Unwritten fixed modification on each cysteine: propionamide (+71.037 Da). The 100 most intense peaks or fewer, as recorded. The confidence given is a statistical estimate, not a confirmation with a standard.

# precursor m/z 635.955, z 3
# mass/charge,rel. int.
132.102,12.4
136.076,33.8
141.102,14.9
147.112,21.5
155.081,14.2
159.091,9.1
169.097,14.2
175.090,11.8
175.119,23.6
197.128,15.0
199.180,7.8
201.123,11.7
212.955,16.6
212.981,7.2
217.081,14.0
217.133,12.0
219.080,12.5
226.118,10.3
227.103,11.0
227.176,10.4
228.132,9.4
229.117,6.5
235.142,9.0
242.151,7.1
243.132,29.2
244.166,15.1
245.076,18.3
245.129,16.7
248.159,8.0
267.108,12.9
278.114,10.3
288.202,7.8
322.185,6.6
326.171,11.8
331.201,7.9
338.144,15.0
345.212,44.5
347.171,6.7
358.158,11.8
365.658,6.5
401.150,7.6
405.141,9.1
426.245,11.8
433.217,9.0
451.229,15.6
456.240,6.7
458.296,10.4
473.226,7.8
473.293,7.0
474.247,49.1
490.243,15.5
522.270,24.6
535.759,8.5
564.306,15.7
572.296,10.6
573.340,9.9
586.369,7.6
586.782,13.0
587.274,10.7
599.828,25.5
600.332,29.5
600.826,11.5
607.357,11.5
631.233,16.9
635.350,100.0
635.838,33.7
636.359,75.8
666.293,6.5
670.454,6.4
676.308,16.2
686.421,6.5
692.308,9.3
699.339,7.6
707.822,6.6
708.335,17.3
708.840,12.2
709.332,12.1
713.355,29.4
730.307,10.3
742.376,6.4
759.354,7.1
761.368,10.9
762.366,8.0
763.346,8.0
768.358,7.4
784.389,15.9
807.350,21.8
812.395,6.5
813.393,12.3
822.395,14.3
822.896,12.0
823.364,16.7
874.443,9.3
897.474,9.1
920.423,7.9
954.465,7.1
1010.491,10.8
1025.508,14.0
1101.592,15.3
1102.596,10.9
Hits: {"AM[Oxidation]ADPEVQQIMSDPAMR": 0.90}
Mods: oxidation on M2
Molecular formula: C77H128N22O28S3
Theoretical neutral mass: 1904.8431 Da
Matched intensity: 13%
Cleavages seen: 9 of 16
Measured neutral mass: 1904.843 Da
Residues whose order the peaks leave open: A1-M2, A3-D4, P5-E6, S12-D13, P14-M16
Peak identities: 474.247 (y4), 175.119 (y1), 807.350 (y7), 631.233 (b6), 676.308 (y6), 155.081 (b2-CH4SO), 219.080 (b2), 730.307 (b7), 405.141 (b4), 920.423 (y8), 456.240 (y4-H2O), 229.117 (y4-NH3 2+)
Probable co-eluting peptide: APGMDQLVLPTK, charge 2, m/z 635.35; its peaks: 147.112 (y1), 169.097 (b2), 226.118 (b3), 248.159 (y2), 345.212 (y3), 458.296 (y4), 812.395 (b8), 1101.592 (y10)

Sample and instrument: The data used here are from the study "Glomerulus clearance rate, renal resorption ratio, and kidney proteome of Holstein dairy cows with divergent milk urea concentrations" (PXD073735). The analysed material came from Bos taurus. Proteins were digested with trypsin. Instrument of acquisition: Q Exactive HF.